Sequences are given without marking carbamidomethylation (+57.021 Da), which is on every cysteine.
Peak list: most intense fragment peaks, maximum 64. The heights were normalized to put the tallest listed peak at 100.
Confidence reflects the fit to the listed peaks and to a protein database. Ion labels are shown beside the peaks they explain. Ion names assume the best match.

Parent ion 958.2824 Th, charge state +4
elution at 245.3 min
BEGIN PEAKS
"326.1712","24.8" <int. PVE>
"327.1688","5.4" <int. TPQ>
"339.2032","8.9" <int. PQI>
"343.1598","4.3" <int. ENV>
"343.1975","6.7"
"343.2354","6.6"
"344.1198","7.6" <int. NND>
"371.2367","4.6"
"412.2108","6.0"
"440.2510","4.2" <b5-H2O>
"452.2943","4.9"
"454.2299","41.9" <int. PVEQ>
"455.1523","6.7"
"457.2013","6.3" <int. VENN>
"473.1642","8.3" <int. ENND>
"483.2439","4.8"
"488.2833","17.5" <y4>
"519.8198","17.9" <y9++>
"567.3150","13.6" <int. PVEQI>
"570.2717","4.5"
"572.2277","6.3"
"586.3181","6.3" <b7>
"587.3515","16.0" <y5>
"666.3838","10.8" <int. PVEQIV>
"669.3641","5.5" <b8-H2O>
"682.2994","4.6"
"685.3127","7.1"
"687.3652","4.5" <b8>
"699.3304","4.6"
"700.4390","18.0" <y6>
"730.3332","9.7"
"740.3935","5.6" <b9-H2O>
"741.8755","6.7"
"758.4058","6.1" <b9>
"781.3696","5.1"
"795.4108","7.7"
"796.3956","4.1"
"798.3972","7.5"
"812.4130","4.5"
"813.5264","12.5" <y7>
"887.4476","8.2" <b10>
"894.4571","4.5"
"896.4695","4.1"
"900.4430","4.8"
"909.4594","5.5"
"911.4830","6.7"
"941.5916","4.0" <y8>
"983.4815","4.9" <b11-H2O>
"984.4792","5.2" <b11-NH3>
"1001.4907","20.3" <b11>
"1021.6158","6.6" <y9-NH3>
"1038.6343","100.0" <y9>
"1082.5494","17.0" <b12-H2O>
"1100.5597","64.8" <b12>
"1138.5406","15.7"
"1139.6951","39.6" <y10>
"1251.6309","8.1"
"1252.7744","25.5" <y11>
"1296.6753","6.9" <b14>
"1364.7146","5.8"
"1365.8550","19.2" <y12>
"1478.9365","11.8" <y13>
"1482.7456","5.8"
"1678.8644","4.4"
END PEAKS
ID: VTGISGATAENVPVEQIVENNDIIILTPQILVNNLK at M+1
P(correct): 85%
Theoretical neutral mass: 3828.0884 Da
Bond coverage: 17 of 35
Protein: Antiviral innate immune response receptor RIG-I (RIGI, O95786)
Location: 321-356
Taxon: Homo sapiens

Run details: Derived from Homo sapiens. Experimental condition: material: cell line; strain: OVCAR5. Cleaved with trypsin. Fragmentation technique: HCD.